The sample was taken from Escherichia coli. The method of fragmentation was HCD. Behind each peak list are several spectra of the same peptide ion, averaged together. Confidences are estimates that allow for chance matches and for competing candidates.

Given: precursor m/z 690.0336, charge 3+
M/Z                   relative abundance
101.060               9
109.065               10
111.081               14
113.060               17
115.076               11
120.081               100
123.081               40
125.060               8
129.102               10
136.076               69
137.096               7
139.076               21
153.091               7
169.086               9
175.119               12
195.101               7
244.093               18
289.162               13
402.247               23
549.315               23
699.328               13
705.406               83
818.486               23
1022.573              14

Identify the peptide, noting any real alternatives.
NEVENLLYAGFLGVFLGGR
Estimated probability: 99%
Other possibilities: n/a

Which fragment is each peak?
imm. F 120.081 | y7 705.406 | imm. Y 136.076 | y4 402.247 | y8 818.486 | y5 549.315 | b2 244.093 | y10 1022.573 | y3 289.162 | b6 699.328 | y1 175.119

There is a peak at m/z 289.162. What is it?
That peak, m/z 289.162, is y3: the last 3 residues (GGR), charge 1+.